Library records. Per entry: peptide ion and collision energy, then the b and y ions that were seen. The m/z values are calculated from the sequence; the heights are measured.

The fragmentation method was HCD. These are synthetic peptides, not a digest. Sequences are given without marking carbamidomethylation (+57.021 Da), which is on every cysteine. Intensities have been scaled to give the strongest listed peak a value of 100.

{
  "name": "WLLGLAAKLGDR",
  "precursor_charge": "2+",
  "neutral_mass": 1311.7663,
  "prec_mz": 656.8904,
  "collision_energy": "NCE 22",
  "productMz": [175.119, 300.171, 347.167, 413.255, 450.767, 470.276, 507.309, 563.851, 583.360, 588.346, 654.397, 659.383, 730.421, 843.505, 900.526, 1013.610, 1138.662],
  "h": [31.2, 50.0, 12.5, 18.8, 12.5, 18.8, 100.0, 18.8, 18.8, 12.5, 12.5, 31.2, 50.0, 12.5, 56.2, 56.2, 25.0],
  "ion": ["y1", "b2", "y3", "b3", "y9(2+)", "b4", "y10(2+)", "y11(2+)", "b5", "y5", "b6", "y6", "y7", "y8", "y9", "y10", "b11"]
}

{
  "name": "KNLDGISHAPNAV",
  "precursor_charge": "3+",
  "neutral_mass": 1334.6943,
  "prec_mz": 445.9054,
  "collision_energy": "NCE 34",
  "productMz": [118.086, 189.123, 243.145, 264.642, 321.184, 356.229, 433.230, 468.749, 471.256, 517.275, 528.278, 574.296, 609.815, 641.362, 695.347, 728.394, 865.453, 936.490],
  "h": [100.0, 28.9, 9.3, 1.0, 1.0, 12.4, 59.8, 58.7, 16.5, 11.3, 33.0, 59.8, 15.5, 8.2, 5.2, 16.5, 12.4, 41.2],
  "ion": ["y1", "y2", "b2", "b5(2+)", "b6(2+)", "b3", "y9(2+)", "b9(2+)", "y5", "b10(2+)", "b5", "b11(2+)", "b12(2+)", "b6", "y7", "b7", "y9", "b9"]
}

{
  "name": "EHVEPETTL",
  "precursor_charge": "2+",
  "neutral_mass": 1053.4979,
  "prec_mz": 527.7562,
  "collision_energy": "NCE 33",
  "productMz": [132.102, 233.150, 267.109, 296.640, 366.177, 495.220, 560.293, 592.273, 721.315, 822.363, 923.411],
  "h": [53.0, 65.0, 52.0, 6.0, 55.0, 100.0, 7.0, 11.0, 36.0, 19.0, 12.0],
  "ion": ["y1", "y2", "b2", "b5(2+)", "b3", "b4", "y5", "b5", "b6", "b7", "b8"]
}

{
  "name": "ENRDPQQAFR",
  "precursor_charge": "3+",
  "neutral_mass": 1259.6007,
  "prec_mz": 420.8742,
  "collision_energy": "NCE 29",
  "productMz": [175.119, 258.114, 306.640, 322.187, 370.670, 373.701, 393.224, 400.194, 509.265, 515.221, 521.283, 566.286, 612.274, 649.342, 740.332, 746.394],
  "h": [38.4, 5.5, 5.5, 28.8, 1.4, 9.6, 78.1, 5.5, 8.2, 39.7, 100.0, 15.1, 12.3, 13.7, 15.1, 5.5],
  "ion": ["y1", "b4(2+)", "b5(2+)", "y2", "b6(2+)", "y6(2+)", "y3", "b3", "y8(2+)", "b4", "y4", "y9(2+)", "b5", "y5", "b6", "y6"]
}